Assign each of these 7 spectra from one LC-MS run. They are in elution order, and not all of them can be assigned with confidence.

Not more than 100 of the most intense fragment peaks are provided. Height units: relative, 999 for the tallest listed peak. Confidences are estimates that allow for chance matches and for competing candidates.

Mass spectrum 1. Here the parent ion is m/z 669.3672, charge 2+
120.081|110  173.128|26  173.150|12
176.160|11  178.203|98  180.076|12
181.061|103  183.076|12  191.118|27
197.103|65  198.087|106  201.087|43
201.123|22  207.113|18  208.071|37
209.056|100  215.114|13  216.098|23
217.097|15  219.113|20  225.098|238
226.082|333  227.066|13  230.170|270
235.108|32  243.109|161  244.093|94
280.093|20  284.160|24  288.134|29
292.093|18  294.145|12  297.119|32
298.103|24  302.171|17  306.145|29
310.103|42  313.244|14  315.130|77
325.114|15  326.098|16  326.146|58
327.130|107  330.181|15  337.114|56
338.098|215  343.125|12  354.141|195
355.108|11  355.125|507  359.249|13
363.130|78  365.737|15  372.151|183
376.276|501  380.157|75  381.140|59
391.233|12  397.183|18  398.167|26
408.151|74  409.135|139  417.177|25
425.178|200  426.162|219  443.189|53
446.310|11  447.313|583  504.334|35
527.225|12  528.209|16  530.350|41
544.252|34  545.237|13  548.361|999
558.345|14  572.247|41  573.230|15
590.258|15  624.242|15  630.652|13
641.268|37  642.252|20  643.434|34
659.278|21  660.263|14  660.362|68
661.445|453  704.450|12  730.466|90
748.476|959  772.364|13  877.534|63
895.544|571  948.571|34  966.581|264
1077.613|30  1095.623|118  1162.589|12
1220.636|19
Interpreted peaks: 376.276 [y1]; 447.313 [y2]; 548.361 [y3]; 661.445 [y4]; 748.476 [y5]; 895.544 [y6]; 966.581 [y7]; 1095.623 [y8]; 243.109 [b2]; 372.151 [b3]; 443.189 [b4]; 590.258 [b5]; 359.249 [y1-NH3]; 530.350 [y3-H2O]; 643.434 [y4-H2O]; 730.466 [y5-H2O]; 365.737 [y5-H2O^2]; 877.534 [y6-H2O]; 948.571 [y7-H2O]; 1077.613 [y8-H2O]; 225.098 [b2-H2O]; 226.082 [b2-NH3]; 354.141 [b3-H2O]; 355.125 [b3-NH3]; 425.178 [b4-H2O]; 426.162 [b4-NH3]; 572.247 [b5-H2O]; 573.230 [b5-NH3]; 659.278 [b6-H2O]; 660.263 [b6-NH3]; 772.364 [b7-H2O]; 215.114 [a2]; 660.362 [precursor-H2O^2]; 173.128 [internal SL-CO]; 183.076 [internal EA-H2O]; 191.118 [internal AF-CO]; 201.087 [internal EA]; 201.123 [internal SL]; 207.113 [internal FS-CO]; 216.098 [internal NE-CO]; 217.097 [internal FS-H2O]; 219.113 [internal AF]; 235.108 [internal FS]; 244.093 [internal NE]; 284.160 [internal SLT-H2O]; 288.134 [internal AFS-H2O]; 297.119 [internal NEA-H2O]; 302.171 [internal SLT]; 306.145 [internal AFS]; 315.130 [internal NEA]; 120.081 [immonium F]; 230.170 [intact tag]
Peptide: QNEAFSLTAK[TMT6plex]
Confidence: 99%
Alternatives: -

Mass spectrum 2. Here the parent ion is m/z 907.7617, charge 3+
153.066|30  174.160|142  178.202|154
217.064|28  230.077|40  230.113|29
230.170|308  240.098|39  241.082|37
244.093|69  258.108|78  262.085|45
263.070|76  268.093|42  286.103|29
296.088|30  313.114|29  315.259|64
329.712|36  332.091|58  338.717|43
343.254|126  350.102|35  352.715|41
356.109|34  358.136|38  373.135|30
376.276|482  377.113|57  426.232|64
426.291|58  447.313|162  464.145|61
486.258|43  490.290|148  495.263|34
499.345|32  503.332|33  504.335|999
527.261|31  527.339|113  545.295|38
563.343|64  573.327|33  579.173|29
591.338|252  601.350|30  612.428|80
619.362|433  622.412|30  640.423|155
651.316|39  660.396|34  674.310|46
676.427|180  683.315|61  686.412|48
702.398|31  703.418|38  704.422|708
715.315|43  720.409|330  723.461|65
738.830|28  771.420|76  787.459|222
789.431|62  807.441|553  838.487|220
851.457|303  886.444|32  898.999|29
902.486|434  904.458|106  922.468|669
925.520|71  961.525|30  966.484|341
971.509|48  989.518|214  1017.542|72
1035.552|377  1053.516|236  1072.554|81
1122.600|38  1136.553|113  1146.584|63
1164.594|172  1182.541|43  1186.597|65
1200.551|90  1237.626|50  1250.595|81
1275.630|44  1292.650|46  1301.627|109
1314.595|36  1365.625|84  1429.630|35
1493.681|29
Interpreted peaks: 376.276 [y1]; 447.313 [y2]; 504.335 [y3]; 619.362 [y4]; 720.409 [y5]; 807.441 [y6]; 922.468 [y7]; 1035.552 [y8]; 1164.594 [y9]; 1292.650 [y10]; 343.254 [b1]; 851.457 [b5]; 966.484 [b6]; 1053.516 [b7]; 1200.551 [b8]; 1314.595 [b9]; 1429.630 [b10]; 601.350 [y4-H2O]; 702.398 [y5-H2O]; 789.431 [y6-H2O]; 904.458 [y7-H2O]; 1017.542 [y8-H2O]; 1146.584 [y9-H2O]; 1275.630 [y10-NH3]; 1136.553 [b8-CH4SO]; 1182.541 [b8-H2O]; 1250.595 [b9-CH4SO]; 1365.625 [b10-CH4SO]; 1493.681 [b11-CH4SO]; 315.259 [a1]; 230.077 [internal ND]; 230.113 [internal QE-CO]; 240.098 [internal QE-H2O]; 244.093 [internal DQ]; 258.108 [internal QE]; 262.085 [internal M[Oxidation]N]; 332.091 [internal DSM[Oxidation]-H2O]; 350.102 [internal DSM[Oxidation]]; 358.136 [internal NDQ]; 373.135 [internal DQE]; 377.113 [internal M[Oxidation]ND]; 464.145 [internal DSM[Oxidation]N]; 230.170 [intact tag]
Peptide: [TMT6plex]-LMTIM[Dioxidation]DSM[Oxidation]NDQELDSTDGAK[TMT6plex]
Confidence: 50%
Alternatives: [TMT6plex]-LM[Dioxidation]TIMDSM[Oxidation]NDQELDSTDGAK[TMT6plex] - 40%
The fragments leave the site open.

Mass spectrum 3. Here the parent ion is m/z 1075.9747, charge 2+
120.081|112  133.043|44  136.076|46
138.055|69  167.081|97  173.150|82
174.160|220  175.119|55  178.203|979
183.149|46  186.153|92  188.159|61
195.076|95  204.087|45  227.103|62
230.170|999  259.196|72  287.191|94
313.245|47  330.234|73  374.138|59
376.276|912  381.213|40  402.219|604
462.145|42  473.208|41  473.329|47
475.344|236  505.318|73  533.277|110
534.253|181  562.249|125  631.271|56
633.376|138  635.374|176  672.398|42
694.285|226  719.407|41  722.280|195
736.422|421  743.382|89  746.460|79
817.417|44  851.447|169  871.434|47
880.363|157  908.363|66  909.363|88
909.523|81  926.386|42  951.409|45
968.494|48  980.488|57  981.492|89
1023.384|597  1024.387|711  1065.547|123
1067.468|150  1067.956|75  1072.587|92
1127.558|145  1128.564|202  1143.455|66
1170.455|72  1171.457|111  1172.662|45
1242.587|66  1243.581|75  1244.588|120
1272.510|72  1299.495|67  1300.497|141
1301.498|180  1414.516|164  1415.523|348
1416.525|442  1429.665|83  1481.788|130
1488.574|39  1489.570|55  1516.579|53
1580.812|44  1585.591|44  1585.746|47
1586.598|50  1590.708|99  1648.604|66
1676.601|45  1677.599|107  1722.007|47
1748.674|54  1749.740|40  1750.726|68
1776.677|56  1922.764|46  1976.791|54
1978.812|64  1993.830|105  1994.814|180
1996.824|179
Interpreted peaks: 376.276 [y1]; 475.344 [y2]; 635.374 [y3]; 736.422 [y4]; 851.447 [y5]; 980.488 [y6]; 1127.558 [y7]; 1242.587 [y8]; 287.191 [b1]; 402.219 [b2]; 562.249 [b3]; 722.280 [b4]; 908.363 [b5]; 1023.384 [b6]; 1170.455 [b7]; 1299.495 [b8]; 1414.516 [b9]; 259.196 [a1]; 534.253 [a3]; 694.285 [a4]; 880.363 [a5]; 462.145 [internal C[Carbamidomethyl]WD]; 120.081 [immonium F]; 133.043 [immonium C(cam)]; 230.170 [intact tag]; 909.363 [b5 iso1]; 981.492 [y6 iso1]; 1024.387 [b6 iso1]; 1128.564 [y7 iso1]; 1171.457 [b7 iso1]; 1243.581 [y8 iso1]; 1300.497 [b8 iso1]; 1301.498 [b8 iso2]; 1415.523 [b9 iso1]; 1416.525 [b9 iso2]
Peptide: [TMT6plex]-GDC[Carbamidomethyl]C[Carbamidomethyl]WDFEDTC[Carbamidomethyl]VK[TMT6plex] with an M+1 precursor
Confidence: 99%
Alternatives: -

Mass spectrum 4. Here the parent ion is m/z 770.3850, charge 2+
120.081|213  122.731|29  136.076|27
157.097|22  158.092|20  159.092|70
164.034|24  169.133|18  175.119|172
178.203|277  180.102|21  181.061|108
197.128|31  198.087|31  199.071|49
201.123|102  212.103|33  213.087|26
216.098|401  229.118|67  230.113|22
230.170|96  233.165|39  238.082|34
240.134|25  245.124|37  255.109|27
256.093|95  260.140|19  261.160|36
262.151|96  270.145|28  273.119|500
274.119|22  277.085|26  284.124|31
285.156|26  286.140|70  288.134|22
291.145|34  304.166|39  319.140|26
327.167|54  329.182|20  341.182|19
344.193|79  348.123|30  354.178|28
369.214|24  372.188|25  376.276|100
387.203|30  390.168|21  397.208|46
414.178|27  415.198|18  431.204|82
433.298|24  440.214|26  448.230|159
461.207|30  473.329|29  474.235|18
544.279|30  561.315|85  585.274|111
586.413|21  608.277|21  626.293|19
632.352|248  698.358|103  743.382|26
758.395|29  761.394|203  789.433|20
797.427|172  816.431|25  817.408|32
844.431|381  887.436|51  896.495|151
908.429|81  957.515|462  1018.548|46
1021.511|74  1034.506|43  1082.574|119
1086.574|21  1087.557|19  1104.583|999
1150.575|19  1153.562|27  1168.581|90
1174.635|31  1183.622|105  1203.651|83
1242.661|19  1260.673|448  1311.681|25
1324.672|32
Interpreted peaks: 175.119 [y1]; 262.151 [y2]; 448.230 [y3]; 561.315 [y4]; 761.394 [y6]; 1021.511 [y8]; 1168.581 [y9]; 1324.672 [y11]; 216.098 [b2]; 273.119 [b3]; 372.188 [b4]; 158.092 [y1-NH3]; 431.204 [y3-NH3]; 743.382 [y6-H2O]; 844.431 [y7-CH4SO]; 957.515 [y8-CH4SO]; 1104.583 [y9-CH4SO]; 1150.575 [y9-H2O]; 1203.651 [y10-CH4SO]; 1260.673 [y11-CH4SO]; 198.087 [b2-H2O]; 199.071 [b2-NH3]; 255.109 [b3-H2O]; 256.093 [b3-NH3]; 354.178 [b4-H2O]; 245.124 [a3]; 344.193 [a4]; 285.156 [internal QGV]; 304.166 [internal GVF]; 348.123 [internal M[Oxidation]EA]; 387.203 [internal IWS]; 390.168 [internal LM[Oxidation]E]; 461.207 [internal LM[Oxidation]EA]; 120.081 [immonium F]; 159.092 [immonium W]
Peptide: SQGVFLM[Oxidation]EAIWSR
Confidence: 99%
Alternatives: -

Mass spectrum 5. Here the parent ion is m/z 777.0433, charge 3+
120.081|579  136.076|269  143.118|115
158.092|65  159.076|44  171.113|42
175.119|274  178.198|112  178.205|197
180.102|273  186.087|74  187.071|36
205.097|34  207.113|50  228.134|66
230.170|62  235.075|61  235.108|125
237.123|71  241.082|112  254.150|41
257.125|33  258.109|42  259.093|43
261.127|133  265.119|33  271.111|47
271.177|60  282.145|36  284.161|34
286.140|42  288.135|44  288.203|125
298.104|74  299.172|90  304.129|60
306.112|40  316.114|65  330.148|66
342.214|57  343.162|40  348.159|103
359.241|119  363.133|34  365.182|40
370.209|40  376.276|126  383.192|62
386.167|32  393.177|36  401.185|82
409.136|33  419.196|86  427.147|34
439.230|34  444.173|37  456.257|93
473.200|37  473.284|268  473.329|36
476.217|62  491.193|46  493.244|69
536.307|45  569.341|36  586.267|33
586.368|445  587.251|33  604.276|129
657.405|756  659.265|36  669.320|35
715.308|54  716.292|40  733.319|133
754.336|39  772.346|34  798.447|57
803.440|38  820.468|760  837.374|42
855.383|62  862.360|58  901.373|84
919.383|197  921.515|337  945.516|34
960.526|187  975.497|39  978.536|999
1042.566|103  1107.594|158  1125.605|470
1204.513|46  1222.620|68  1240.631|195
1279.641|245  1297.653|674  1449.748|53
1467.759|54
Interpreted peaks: 175.119 [y1]; 288.203 [y2]; 359.241 [y3]; 473.284 [y4]; 586.368 [y5]; 657.405 [y6]; 820.468 [y7]; 921.515 [y8]; 978.536 [y9]; 1125.605 [y10]; 1240.631 [y11]; 1297.653 [y12]; 1467.759 [y14]; 261.127 [b2]; 348.159 [b3]; 419.196 [b4]; 476.217 [b5]; 604.276 [b6]; 733.319 [b7]; 862.360 [b8]; 919.383 [b9]; 1204.513 [b12]; 158.092 [y1-NH3]; 271.177 [y2-NH3]; 342.214 [y3-NH3]; 456.257 [y4-NH3]; 569.341 [y5-NH3]; 803.440 [y7-NH3]; 960.526 [y9-H2O]; 1107.594 [y10-H2O]; 1222.620 [y11-H2O]; 1279.641 [y12-H2O]; 1449.748 [y14-H2O]; 284.161 [b3-CH4SO]; 330.148 [b3-H2O]; 401.185 [b4-H2O]; 586.267 [b6-H2O]; 587.251 [b6-NH3]; 669.320 [b7-CH4SO]; 715.308 [b7-H2O]; 716.292 [b7-NH3]; 855.383 [b9-CH4SO]; 901.373 [b9-H2O]; 143.118 [internal GI-CO]; 159.076 [internal SA]; 171.113 [internal GI]; 186.087 [internal GQ]; 187.071 [internal EG]; 205.097 [internal FG]; 207.113 [internal YA-CO]; 228.134 [internal LN]; 235.075 [internal M[Oxidation]S]; 235.108 [internal YA]; 237.123 [internal TY-CO]; 241.082 [internal EE-H2O]; 257.125 [internal AGQ]; 258.109 [internal QE]; 259.093 [internal EE]; 265.119 [internal TY]; 286.140 [internal IGD]; 298.104 [internal EEG-H2O]; 299.172 [internal ALN]; 306.112 [internal M[Oxidation]SA]; 316.114 [internal EEG]; 343.162 [internal GIGD]; 363.133 [internal M[Oxidation]SAG]; 370.209 [internal ALNA]; 386.167 [internal AGQE]; 393.177 [internal GTYA]; 444.173 [internal GQEE]; 120.081 [immonium F]; 136.076 [immonium Y]
Peptide: IM[Oxidation]SAGQEEGIGDFGTYALNALR
Confidence: 99%
Alternatives: -

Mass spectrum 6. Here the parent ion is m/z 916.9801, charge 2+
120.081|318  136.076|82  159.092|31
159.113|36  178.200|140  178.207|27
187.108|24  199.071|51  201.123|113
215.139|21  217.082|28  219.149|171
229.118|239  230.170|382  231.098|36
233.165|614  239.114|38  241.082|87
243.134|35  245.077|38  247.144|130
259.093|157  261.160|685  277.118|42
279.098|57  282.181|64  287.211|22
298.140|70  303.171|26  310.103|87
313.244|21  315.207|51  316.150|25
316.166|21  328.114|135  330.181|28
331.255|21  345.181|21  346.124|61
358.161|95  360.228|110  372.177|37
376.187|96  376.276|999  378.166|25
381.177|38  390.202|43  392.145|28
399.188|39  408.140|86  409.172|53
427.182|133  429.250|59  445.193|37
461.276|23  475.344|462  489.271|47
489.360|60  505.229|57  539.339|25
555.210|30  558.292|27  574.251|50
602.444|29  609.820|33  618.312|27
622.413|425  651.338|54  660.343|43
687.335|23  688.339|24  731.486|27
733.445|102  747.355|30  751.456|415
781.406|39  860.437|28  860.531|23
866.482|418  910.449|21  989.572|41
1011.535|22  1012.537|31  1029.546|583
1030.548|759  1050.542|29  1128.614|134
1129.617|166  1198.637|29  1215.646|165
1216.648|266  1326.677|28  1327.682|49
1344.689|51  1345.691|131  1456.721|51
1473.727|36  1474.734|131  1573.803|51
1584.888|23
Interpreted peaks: 376.276 [y1]; 475.344 [y2]; 622.413 [y3]; 751.456 [y4]; 866.482 [y5]; 1029.546 [y6]; 1128.614 [y7]; 1215.646 [y8]; 1344.689 [y9]; 1473.727 [y10]; 860.437 [y12^2]; 261.160 [b2]; 360.228 [b3]; 489.271 [b4]; 618.312 [b5]; 733.445 [y4-H2O]; 1011.535 [y6-H2O]; 1326.677 [y9-H2O]; 687.335 [b6-H2O]; 233.165 [a2]; 461.276 [a4]; 159.113 [internal SV-CO]; 187.108 [internal SV]; 199.071 [internal ES-H2O]; 201.123 [internal VE-CO]; 217.082 [internal ES]; 219.149 [internal FV-CO]; 229.118 [internal VE]; 231.098 [internal EE-CO]; 241.082 [internal EE-H2O]; 245.077 [internal DE]; 247.144 [internal FV]; 259.093 [internal EE]; 277.118 [internal EF]; 279.098 [internal YD]; 298.140 [internal ESV-H2O]; 316.150 [internal ESV]; 328.114 [internal EES-H2O]; 346.124 [internal EES]; 358.161 [internal VEE]; 376.187 [internal FVE]; 378.166 [internal VYD]; 392.145 [internal DEF]; 408.140 [internal YDE]; 445.193 [internal VEES]; 505.229 [internal FVEE]; 555.210 [internal YDEF]; 120.081 [immonium F]; 136.076 [immonium Y]; 230.170 [intact tag]; 1129.617 [y7 iso1]
Peptide: IFVEESVYDEFVK[TMT6plex]
Confidence: 99%
Alternatives: -

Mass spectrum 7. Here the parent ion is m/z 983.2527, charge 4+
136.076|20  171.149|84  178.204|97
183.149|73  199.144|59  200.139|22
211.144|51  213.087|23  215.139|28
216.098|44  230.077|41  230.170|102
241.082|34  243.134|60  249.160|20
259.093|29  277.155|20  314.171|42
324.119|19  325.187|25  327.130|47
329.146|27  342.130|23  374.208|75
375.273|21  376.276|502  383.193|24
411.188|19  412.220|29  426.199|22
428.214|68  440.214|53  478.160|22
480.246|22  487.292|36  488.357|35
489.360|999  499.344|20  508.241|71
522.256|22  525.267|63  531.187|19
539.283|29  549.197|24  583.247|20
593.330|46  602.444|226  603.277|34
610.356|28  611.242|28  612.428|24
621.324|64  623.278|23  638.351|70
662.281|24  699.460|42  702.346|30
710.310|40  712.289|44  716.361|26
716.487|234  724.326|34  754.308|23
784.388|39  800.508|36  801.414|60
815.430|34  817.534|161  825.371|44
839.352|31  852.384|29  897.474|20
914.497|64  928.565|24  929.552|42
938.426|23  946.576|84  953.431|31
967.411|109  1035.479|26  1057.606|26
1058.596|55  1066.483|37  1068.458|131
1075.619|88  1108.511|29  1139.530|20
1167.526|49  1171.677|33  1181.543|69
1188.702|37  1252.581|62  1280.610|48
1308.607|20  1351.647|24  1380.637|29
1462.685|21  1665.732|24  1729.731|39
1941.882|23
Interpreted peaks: 376.276 [y1]; 489.360 [y2]; 602.444 [y3]; 716.487 [y4]; 817.534 [y5]; 946.576 [y6]; 1075.619 [y7]; 1188.702 [y8]; 199.144 [b2]; 314.171 [b3]; 428.214 [b4]; 525.267 [b5]; 638.351 [b6]; 801.414 [b7]; 914.497 [b8]; 1462.685 [b14]; 699.460 [y4-NH3]; 800.508 [y5-NH3]; 928.565 [y6-H2O]; 929.552 [y6-NH3]; 1057.606 [y7-H2O]; 1058.596 [y7-NH3]; 1171.677 [y8-NH3]; 411.188 [b4-NH3]; 508.241 [b5-NH3]; 621.324 [b6-NH3]; 784.388 [b7-NH3]; 897.474 [b8-NH3]; 171.149 [a2]; 610.356 [a6]; 183.149 [internal PI-CO]; 211.144 [internal PI]; 215.139 [internal LT]; 216.098 [internal TN]; 230.077 [internal DN]; 241.082 [internal EE-H2O]; 243.134 [internal EL]; 249.160 [internal IY-CO]; 259.093 [internal EE]; 277.155 [internal IY]; 325.187 [internal NPI]; 327.130 [internal DNP]; 329.146 [internal VDN]; 374.208 [internal PIY]; 426.199 [internal VDNP]; 440.214 [internal DNPI]; 487.292 [internal PIYL]; 136.076 [immonium Y]; 230.170 [intact tag]
Peptide: VVDNPIYLSDM[Oxidation]GAALTGAESHELQDVLEETNILK[TMT6plex]
Confidence: 90%
Alternatives: -

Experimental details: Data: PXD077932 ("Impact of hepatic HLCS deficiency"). Material from Mus musculus was analysed. The digestion used trypsin. Fragmentation by HCD; spectra measured on Orbitrap Fusion Lumos.